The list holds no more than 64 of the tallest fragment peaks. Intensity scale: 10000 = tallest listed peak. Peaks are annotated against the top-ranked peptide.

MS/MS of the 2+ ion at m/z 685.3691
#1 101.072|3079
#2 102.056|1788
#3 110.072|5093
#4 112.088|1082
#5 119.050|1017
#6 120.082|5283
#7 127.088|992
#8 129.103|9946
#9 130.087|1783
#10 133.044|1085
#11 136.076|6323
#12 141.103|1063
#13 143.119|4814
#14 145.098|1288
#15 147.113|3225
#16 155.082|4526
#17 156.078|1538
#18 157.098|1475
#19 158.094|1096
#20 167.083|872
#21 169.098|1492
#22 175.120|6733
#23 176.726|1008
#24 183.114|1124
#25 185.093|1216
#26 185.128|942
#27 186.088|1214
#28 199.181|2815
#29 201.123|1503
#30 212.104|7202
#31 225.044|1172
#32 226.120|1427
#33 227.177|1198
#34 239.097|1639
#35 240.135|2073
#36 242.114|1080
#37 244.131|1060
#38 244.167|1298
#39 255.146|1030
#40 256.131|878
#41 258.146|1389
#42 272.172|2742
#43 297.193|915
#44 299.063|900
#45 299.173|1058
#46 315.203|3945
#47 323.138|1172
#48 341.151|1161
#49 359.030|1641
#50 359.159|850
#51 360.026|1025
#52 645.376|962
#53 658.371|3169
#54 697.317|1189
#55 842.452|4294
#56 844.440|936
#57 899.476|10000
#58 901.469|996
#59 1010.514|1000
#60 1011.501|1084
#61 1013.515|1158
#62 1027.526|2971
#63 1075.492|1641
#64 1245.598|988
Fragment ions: 175.120 (y1+ +R) | 272.172 (y2+ +P) | 658.371 (y6+) | 842.452 (y8+ +PS) | 899.476 (y9+ +G) | 1027.526 (y10+ +Q) | 158.094 (y1-NH3+) | 255.146 (y2-NH3+) | 1010.514 (y10-NH3+) | 155.082 (b2-H2O+) | 212.104 (b3-H2O+) | 145.098 (a2+) | 240.135 (internal-PAA) | 242.114 (internal-GPS) | 256.131 (internal-SPA) | 299.173 (internal-GLQ) | 101.072 (imm. Q) | 112.088 (imm. R-NH3) | 120.082 (imm. F)
Leading candidate: ATGLQGPSPAAFPR (prob. 0.90)
Molecular formula: C61H96N18O18
Theoretical neutral mass: 1368.7150 Da
Error: +6.3 ppm
Explained intensity: 42%
Bond coverage: 6 of 13
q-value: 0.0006
Species: Mus musculus
Neutral mass: 1368.724 Da
Order taken from the database: A1-L4, P7-S8, P9-F12

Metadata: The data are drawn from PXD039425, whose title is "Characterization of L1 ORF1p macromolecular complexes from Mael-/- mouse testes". Sample organism: Mus musculus. Experimental condition: strain: C57BL/6; material: testis extract; genotype: Mael knockout; time: 3 months of age; treatment: anti-ORF1p immunoprecipitation; rnase treatment: none. For digestion, trypsin was used. Which instrument and fragmentation? Q Exactive and HCD.